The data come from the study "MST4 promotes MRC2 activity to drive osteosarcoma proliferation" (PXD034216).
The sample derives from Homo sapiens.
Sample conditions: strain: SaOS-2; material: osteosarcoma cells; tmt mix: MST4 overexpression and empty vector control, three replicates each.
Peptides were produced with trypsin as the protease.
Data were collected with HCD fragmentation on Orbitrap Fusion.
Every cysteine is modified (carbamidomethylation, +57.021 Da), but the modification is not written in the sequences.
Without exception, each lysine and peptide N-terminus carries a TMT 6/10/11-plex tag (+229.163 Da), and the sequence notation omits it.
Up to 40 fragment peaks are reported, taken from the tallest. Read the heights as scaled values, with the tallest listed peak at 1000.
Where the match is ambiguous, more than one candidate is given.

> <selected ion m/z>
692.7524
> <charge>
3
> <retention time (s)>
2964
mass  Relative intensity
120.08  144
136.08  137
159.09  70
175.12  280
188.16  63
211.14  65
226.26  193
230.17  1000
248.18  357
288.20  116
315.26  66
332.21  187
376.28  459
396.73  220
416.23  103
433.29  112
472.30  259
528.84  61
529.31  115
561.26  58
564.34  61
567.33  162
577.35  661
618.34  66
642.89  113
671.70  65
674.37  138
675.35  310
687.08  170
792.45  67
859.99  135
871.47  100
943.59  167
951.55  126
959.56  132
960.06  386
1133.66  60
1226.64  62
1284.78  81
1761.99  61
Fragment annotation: 376.28: y1+ +K, 332.21: y3++ +MR, 792.45: y4+ +E, 396.73: y4++, 1133.66: y7+ +ILD, 567.33: y7++, 943.59: b4+, 472.30: b4++, 528.84: b5++ +I, 1284.78: b7+ +LD, 642.89: b7++, 315.26: a1+, 687.08: prec-NH3+++, 230.17: cleaved tag
Match: LKQDILDEMRK 99%
Modifications: only the fixed ones
Chemical formula: C83[13C]12H165N20[15N]3O25S
Theoretical neutral mass: 2075.2381 Da
Precursor error: -1.3 ppm
Explained intensity: 43%
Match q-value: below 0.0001
Observed mass: 2075.235 Da